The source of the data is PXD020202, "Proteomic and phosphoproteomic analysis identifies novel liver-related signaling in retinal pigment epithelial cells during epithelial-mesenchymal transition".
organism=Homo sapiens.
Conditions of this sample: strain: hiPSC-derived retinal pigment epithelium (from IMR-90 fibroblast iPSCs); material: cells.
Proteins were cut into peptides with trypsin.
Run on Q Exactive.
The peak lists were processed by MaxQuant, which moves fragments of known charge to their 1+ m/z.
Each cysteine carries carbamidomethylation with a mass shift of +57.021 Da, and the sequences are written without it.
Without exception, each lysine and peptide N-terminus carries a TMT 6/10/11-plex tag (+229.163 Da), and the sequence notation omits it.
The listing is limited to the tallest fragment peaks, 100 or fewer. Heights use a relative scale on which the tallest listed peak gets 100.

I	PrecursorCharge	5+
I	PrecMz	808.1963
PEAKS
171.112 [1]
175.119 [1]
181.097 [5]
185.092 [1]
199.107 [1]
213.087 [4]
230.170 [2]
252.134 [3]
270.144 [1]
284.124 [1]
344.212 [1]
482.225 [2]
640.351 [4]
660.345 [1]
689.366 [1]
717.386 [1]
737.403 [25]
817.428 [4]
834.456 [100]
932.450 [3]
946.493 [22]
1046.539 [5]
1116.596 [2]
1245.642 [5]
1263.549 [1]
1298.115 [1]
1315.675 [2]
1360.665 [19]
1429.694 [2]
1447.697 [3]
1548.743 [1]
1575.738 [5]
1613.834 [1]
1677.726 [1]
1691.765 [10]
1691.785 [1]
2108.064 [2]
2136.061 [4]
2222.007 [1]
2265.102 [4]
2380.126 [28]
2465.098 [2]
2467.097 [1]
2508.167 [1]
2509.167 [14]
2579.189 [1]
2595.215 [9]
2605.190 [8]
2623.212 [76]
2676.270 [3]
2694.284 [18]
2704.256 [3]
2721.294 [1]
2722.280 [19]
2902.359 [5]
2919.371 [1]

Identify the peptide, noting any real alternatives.
NFSRPDGLEDSEDSKEDENVPTAPDPPSQHLR
Certainty: confident, 99%

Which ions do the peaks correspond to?
y1 = 175.119 | y5 = 640.351 | y6 = 737.403 | y7 = 834.456 | y9 = 1046.539 | y12 = 1315.675 | b1 = 344.212 | b6 = 946.493 | b8 = 1116.596 | b9 = 1245.642 | b10 = 1360.665 | b11 = 1447.697 | b13 = 1691.765 | b15 = 2136.061 | b16 = 2265.102 | b17 = 2380.126 | b18 = 2509.167 | b19 = 2623.212 | b20 = 2722.280 | y7-NH3 = 817.428 | y8-NH3 = 932.450 | b4-NH3 = 717.386 | b11-H2O = 1429.694 | b19-H2O = 2605.190 | b20-H2O = 2704.256 | b22-H2O = 2902.359 | a15 = 2108.064 | a19 = 2595.215 | a20 = 2694.284 | internal GL = 171.112 | internal PT-H2O = 181.097 | internal PS = 185.092 | internal PT = 199.107 | internal PD = 213.087 | internal PTA-H2O = 252.134 | internal PTA = 270.144 | internal APD = 284.124 | internal PTAPD = 482.225 | internal PPSQHL = 660.345 | internal EDSK = 689.366 | cleaved tag = 230.170

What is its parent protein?
Tax1-binding protein 1 (TAX1BP1, Q86VP1), residues 681 to 712.

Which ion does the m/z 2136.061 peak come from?
The peak at m/z 2136.061 belongs to b15, i.e. the first 15 residues (NFSRPDGLEDSEDSK), charge 1+.